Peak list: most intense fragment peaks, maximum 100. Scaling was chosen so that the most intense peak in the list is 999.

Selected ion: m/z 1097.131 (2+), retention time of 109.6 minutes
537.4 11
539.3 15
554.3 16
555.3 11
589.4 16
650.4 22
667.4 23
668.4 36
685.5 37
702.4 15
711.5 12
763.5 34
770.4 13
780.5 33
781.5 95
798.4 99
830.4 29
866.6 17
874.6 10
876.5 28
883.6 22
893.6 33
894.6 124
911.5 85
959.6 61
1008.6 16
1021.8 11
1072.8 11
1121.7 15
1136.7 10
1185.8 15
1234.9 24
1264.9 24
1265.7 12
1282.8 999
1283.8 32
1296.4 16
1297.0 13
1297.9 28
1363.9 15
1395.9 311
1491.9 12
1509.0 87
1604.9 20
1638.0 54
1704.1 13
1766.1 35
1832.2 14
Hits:
1. ISNIQEILPLLEQIVQSGAK (prob. 99%)
Molecular formula: C98H169N25O31
Cleavages seen: 12 of 19
Precursor neutral mass: 2192.247 Da
Order taken from the database: I1-I4, Q16-K20
Assigned peaks: 539.3 (b5-NH3); 589.4 (y6); 667.4 (b6-H2O); 668.4 (b6-NH3); 702.4 (y7); 780.5 (b7-H2O); 781.5 (b7-NH3); 798.4 (b7); 830.4 (y8); 893.6 (b8-H2O); 894.6 (b8-NH3); 911.5 (b8); 959.6 (y9); 1008.6 (b9); 1121.7 (b10); 1234.9 (b11); 1264.9 (y12-H2O); 1282.8 (y12); 1283.8 (y12 13C); 1395.9 (y13); 1509.0 (y14); 1604.9 (b14); 1638.0 (y15); 1704.1 (b15); 1766.1 (y16)

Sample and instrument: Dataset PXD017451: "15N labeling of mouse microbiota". Recorded for this sample: organism: Mus musculus gut microbiota; material: stool; treatment: 15N-labelled diet; mixture: labelled sample plus unlabelled day 0 reference. Peptides were produced with trypsin as the protease. The spectra come from LTQ Orbitrap Elite, and fragmentation was by CID. Fragments were measured at unit resolution, so match them within 0.5 m/z.